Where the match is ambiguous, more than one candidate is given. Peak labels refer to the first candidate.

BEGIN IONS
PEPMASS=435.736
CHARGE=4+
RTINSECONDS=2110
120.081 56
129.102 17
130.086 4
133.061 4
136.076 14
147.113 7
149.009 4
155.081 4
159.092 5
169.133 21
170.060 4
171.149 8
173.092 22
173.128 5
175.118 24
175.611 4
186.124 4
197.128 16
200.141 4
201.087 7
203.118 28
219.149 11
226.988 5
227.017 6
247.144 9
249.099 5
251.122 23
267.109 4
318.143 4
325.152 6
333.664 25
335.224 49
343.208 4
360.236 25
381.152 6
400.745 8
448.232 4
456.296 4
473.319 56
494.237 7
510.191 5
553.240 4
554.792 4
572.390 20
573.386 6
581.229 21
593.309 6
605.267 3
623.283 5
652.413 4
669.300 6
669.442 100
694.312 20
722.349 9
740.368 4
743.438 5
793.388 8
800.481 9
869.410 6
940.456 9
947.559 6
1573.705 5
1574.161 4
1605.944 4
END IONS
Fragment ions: imm(F) (120.081), int. PV-CO (169.133), a2 (173.092), y1 (175.118), int. GK (186.124), int. PV (197.128), b2 (201.087), int. VF-CO (219.149), int. VF (247.144), int. EH-H2O (249.099), int. EH (267.109), y6++ (335.224), y3-NH3 (343.208), y3 (360.236), int. EHN (381.152), y7++ (400.745), y4-NH3 (456.296), y4 (473.319), int. EHNI (494.237), int. EEHN (510.191), a5 (553.240), y5 (572.390), b5 (581.229), y6-NH3 (652.413), y6 (669.442), b6 (694.312), b7 (793.388), y7 (800.481), b8 (940.456), y8 (947.559)
Match: AEEHNIVFMPVIGKR - firm, 99%
Elemental formula: C78H126N22O21S
Cleavages seen: 10 of 14
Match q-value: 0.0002
Taxon: Homo sapiens
Observed mass: 1738.915 Da

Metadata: The sample comes from Homo sapiens. Protein cleavage by trypsin. Setup: Orbitrap Exploris 480, HCD.